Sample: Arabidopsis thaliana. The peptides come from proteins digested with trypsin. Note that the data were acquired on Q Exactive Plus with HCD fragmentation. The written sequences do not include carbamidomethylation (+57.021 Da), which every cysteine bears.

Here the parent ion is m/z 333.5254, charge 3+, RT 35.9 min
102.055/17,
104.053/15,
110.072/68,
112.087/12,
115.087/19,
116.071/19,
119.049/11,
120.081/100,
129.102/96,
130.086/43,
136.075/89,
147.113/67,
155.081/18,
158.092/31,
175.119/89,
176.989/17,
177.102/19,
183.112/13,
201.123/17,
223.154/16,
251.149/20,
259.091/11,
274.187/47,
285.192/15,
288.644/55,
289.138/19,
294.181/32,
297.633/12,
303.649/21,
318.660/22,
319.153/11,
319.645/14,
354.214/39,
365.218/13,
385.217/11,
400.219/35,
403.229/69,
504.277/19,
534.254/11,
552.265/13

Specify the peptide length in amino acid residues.
Its length is 9 residues.

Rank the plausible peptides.
  KVGDPVEVR: 0.99

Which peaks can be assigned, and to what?
175.119 (y1), 274.187 (y2), 403.229 (y3), 285.192 (b3), 400.219 (b4), 158.092 (y1-NH3), 385.217 (y3-H2O), 102.055 (immonium E), 112.087 (immonium R-NH3)

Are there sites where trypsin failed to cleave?
1 found, after K1.

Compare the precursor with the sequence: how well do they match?
With a calculated m/z of 333.5258, the error comes to -1.3 ppm.

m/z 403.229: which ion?
That peak, m/z 403.229, is y3: the last 3 residues (EVR), charge 1+.